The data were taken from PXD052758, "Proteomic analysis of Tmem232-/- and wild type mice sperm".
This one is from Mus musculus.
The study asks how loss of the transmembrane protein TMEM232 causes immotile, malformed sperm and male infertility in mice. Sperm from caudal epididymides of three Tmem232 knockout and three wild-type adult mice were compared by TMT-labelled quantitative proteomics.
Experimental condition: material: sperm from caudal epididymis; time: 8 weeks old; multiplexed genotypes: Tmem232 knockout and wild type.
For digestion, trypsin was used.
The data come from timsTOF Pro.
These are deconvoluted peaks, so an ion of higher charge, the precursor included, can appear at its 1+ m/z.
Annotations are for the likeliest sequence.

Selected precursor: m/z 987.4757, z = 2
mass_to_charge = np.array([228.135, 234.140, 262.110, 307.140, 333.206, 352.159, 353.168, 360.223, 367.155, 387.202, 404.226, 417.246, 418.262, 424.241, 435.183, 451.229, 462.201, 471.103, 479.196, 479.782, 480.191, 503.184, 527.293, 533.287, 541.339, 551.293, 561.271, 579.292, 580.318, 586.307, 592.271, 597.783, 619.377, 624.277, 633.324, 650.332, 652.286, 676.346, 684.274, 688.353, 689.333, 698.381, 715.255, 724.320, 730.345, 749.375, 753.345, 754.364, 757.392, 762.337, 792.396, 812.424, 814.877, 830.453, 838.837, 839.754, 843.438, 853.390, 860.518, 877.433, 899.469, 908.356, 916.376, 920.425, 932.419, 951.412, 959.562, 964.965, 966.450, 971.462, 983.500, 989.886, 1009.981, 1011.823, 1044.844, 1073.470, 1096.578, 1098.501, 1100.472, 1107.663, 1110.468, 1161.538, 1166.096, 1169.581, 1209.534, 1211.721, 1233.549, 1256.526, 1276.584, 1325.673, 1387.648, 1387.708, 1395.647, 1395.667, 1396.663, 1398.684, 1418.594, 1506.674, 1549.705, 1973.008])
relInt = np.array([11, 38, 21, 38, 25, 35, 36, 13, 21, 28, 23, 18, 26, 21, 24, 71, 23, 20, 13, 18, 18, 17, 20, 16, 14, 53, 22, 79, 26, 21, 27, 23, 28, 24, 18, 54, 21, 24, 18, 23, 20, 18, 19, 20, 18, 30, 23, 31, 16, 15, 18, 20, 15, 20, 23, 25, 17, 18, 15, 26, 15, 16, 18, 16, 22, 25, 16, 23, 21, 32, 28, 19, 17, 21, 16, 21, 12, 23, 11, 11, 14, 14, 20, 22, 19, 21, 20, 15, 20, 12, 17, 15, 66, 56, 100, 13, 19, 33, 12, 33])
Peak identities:
- 352.159: b3
- 451.229: b4
- 561.271: b5-H2O
- 579.292: b5
- 676.346: b6
- 689.333: y12-H2O++
- 753.345: y13-H2O++
- 951.412: y8
- 1098.501: y9
- 1395.667: y12
- 1506.674: y13-NH3
Best candidate: GFFVQPTVFSNVTDEMR
Assignment confidence: fairly confident, 90%
Elemental formula: C89H132N22O27S
Calculated monoisotopic mass: 1972.9353 Da
Mass error: +0.8 ppm
Backbone bonds with an ion: 6 of 16
Stretches of unproven order: G1-F3, T7-V8, S10-R17